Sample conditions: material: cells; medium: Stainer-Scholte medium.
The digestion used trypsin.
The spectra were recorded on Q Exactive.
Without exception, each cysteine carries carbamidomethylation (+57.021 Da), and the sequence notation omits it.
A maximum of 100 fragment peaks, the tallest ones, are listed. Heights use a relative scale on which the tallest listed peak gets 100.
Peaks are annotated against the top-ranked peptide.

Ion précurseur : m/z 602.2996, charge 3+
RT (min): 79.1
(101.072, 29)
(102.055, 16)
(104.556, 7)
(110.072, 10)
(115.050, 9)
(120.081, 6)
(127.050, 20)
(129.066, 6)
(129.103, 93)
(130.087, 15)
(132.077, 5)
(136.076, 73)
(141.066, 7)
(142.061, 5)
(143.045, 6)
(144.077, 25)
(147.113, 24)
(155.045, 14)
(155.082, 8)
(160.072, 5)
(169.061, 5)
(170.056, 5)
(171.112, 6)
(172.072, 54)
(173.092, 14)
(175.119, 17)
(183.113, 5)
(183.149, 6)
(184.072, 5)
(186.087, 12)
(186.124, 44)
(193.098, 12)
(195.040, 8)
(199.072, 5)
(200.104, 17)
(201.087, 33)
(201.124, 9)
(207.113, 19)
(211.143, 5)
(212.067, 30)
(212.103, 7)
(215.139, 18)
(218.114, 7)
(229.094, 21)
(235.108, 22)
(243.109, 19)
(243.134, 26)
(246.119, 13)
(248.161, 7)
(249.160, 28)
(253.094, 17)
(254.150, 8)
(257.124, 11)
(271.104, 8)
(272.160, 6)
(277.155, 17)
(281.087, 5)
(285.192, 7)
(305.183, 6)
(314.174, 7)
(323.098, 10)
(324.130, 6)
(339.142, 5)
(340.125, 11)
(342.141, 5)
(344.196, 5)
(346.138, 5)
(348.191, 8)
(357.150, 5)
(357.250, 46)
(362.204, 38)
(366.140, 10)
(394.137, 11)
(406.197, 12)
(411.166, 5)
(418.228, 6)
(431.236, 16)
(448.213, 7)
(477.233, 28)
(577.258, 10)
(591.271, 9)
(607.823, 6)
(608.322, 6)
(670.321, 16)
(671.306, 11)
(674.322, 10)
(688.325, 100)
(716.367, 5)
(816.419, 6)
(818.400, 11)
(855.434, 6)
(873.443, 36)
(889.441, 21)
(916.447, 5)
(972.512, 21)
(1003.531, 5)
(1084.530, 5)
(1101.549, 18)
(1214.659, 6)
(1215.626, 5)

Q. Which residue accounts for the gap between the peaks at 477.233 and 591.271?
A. Between the peaks lies a gap of 114.038, matching asparagine (N), for which the residue mass is 114.043.

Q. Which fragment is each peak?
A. 101.072: Imm-Q, 102.055: Imm-E, 115.050: internal GG, 129.103: y1-H2O, 130.087: y1-NH3, 136.076: Imm-Y, 144.077: a2, 147.113: y1, 155.045: b2-NH3, 172.072: b2, 173.092: y4-NH3^2+, 186.087: internal GQ, 186.124: internal GK, 200.104: internal QA, 207.113: internal AY-CO, 212.067: b3-NH3, 212.103: internal PN, 215.139: internal LE-CO, 229.094: b3, 235.108: internal AY, 243.109: internal GGQ, 243.134: internal LE, 248.161: y2, 249.160: internal YL-CO, 257.124: internal GQA, 277.155: internal YL, 285.192: internal VGK, 305.183: y3, 339.142: b4-H2O, 340.125: b4-NH3, 344.196: y4-H2O, 348.191: internal AYL, 357.150: b4, 362.204: y4, 406.197: internal YLE, 411.166: b5-NH3, 477.233: y5, 591.271: y6, 607.823: b12^2+, 608.322: b12^2+ M+1, 670.321: y7-H2O, 671.306: y7-NH3, 688.325: y7, 716.367: y14-NH3^2+, 816.419: y8, 855.434: y9-H2O, 873.443: y9, 972.512: y10, 1084.530: y11-NH3, 1101.549: y11, 1214.659: y12

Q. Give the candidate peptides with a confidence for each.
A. NGGQAYLEVGKPNN[+0.9840]GGTK
Reliability: near certain